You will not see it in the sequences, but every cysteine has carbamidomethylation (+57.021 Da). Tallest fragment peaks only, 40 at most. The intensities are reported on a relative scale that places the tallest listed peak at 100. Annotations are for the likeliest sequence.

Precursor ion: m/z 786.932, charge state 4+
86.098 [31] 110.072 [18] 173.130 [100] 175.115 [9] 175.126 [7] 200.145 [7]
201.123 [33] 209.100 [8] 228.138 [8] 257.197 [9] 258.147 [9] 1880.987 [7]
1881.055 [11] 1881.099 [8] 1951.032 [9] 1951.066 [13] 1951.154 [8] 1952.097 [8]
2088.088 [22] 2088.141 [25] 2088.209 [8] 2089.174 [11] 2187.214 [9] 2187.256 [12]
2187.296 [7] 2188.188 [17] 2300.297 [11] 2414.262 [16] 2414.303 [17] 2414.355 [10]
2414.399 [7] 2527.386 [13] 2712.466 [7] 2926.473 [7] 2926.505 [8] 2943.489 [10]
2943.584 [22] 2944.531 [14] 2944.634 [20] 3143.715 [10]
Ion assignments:
mz,ion
1881.055,y17
1952.097,y18 +A
2089.174,y19 +H
2188.188,y20 +V
2944.634,y28
201.123,b2 +SL
258.147,b3 +G
2187.214,b22-NH3
173.130,a2
86.098,L/I immonium
110.072,H immonium
Candidates:
1. SLGSSNAINIVHATVEALKGLQRPEEIAAR (60%)

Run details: Organism(s): Streptomyces globisporus. Proteolysis: trypsin. Instrument: TripleTOF 5600.